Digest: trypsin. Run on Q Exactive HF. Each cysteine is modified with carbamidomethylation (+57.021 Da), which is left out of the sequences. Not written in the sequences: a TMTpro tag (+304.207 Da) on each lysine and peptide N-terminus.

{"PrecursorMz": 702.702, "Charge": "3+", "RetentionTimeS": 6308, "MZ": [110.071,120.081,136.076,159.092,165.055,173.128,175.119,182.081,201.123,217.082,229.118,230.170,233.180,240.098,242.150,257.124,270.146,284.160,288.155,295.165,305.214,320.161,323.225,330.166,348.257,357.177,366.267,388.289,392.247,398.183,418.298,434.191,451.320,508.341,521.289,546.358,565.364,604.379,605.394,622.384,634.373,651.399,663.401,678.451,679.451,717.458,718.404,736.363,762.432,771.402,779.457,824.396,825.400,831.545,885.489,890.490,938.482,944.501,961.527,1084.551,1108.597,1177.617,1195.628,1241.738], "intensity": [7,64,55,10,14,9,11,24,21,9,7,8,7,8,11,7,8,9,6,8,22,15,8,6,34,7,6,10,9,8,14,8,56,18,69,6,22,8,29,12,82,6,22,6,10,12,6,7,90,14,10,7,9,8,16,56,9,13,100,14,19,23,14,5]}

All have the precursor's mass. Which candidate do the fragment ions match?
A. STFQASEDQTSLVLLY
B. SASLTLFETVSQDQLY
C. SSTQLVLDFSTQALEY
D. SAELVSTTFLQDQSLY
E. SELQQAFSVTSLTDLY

E, sequence SELQQAFSVTSLTDLY.

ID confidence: confident, 99%
Fragment matches: 961.53: b6 | 762.43: b4 | 634.37: b3 | 521.29: b2 | 120.08: immonium F | 890.49: b5 | 136.08: immonium Y | 182.08: y1 | 1177.62: b8-H2O | 305.21: tag ion | 201.12: int(VT) | 1108.60: b7 | 1195.63: b8 | 944.50: b6-NH3 | 242.15: int(LQ) | 173.13: int(VT-CO) | 217.08: int(TD) | 392.25: b1 | 270.15: int(SVT-H2O) | 295.17: y2 | 257.12: int(QQ) | 229.12: int(DL) | 288.16: int(SVT) | 330.17: int(LTD)